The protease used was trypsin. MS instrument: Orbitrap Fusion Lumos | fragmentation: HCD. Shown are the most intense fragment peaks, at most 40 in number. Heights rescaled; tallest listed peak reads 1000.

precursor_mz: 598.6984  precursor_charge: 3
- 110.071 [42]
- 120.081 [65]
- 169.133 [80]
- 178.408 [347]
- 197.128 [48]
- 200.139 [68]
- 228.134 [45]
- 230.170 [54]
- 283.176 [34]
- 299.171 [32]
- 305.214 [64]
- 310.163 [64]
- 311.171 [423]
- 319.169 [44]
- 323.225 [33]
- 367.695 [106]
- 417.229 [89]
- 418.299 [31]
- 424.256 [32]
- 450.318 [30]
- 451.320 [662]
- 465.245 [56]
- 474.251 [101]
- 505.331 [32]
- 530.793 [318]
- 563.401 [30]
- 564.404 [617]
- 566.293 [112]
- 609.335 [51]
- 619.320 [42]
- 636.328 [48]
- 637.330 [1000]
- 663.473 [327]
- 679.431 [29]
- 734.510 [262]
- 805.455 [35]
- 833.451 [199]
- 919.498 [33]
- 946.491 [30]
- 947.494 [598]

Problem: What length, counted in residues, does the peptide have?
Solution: It has 11 residues.

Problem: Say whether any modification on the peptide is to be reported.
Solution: Reportable modification: yes; a TMTpro tag on the N-terminus, carbamidomethylation on C1 and a TMTpro tag on K11.

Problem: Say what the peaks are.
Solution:
m/z 169.133: int. PV-CO
m/z 197.128: int. PV
m/z 200.139: int. NI-CO
m/z 228.134: int. NI
m/z 299.171: int. NIA
m/z 305.214: whole tag
m/z 311.171: int. PVN
m/z 424.256: int. PVNI
m/z 451.320: y1
m/z 465.245: b1
m/z 564.404: y2
m/z 566.293: b2
m/z 609.335: a3
m/z 619.320: b3-H2O
m/z 637.330: b3
m/z 663.473: y3
m/z 734.510: y4
m/z 805.455: a5
m/z 833.451: b5
m/z 919.498: a6
m/z 947.494: b6

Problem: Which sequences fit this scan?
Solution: [TMTpro]-C[Carbamidomethyl]TAPVNIAVIK[TMTpro] (prob. 99%)

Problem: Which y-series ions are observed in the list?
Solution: y1, y2, y3 and y4.

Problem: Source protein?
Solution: Diphosphomevalonate decarboxylase (MVD, P53602), residues 12 to 22.